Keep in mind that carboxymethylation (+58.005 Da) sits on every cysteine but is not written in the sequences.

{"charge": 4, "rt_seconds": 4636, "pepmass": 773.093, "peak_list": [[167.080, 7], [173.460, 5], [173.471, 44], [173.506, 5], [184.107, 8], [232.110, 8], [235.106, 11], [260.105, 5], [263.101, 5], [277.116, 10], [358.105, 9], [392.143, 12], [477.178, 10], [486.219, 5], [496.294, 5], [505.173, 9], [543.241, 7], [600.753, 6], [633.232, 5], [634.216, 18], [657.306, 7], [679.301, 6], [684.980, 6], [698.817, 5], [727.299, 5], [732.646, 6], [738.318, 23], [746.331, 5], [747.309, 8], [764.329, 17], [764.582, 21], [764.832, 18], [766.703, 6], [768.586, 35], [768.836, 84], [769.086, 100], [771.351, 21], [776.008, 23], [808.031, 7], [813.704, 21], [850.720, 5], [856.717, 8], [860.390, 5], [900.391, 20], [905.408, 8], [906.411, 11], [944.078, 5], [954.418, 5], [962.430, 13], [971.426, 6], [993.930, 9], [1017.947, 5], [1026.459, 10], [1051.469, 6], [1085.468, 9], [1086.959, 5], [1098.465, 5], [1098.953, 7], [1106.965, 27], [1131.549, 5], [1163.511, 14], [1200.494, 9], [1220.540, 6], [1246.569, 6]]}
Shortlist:
#1 QMDFELLCQNGAREPVDNAENCHLAR - 0.99
Modifications: only the fixed ones; Matched intensity: 74%; Residues the ladder does not order: Q1-M2, D3-F4, G11-E14, P15-V16, H23-R26
Peaks accounted for:
232.110,a2
235.106,internal DF-CO
260.105,b2
263.101,internal DF
277.116,internal FE
358.105,b3-NH3
392.143,internal DFE
486.219,y8++
496.294,y4
505.173,b4-NH3
543.241,y9++
600.753,y10++
633.232,b5-H2O
634.216,b5-NH3
657.306,y5
698.817,y12++
738.318,y19+++
764.329,b6
768.586,precursor-H2O++++
768.836,precursor-NH3++++
769.086,precursor-NH3++++ iso1
771.351,y6
776.008,y20+++
813.704,y21+++
856.717,y22+++
860.390,b7-NH3
900.391,y7
905.408,y16++
944.078,y24+++
962.430,y17++
971.426,y8
993.930,b17-H2O++
1017.947,y18-NH3++
1026.459,y18++
1085.468,y9
1086.959,b19-NH3++
1098.465,y19-NH3++
1106.965,y19++
1163.511,y20++
1200.494,y10

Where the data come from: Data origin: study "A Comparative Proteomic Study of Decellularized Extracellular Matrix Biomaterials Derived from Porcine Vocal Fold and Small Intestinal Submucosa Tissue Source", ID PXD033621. The origin of the sample is Sus scrofa. The study compares the proteomes of decellularized extracellular matrix (dECM) biomaterials from two porcine tissue sources. Native vocal fold tissue, vocal fold dECM, and a commercial small intestinal submucosa dECM were each analysed in six runs. Enzyme: trypsin. MS instrument: Orbitrap Fusion.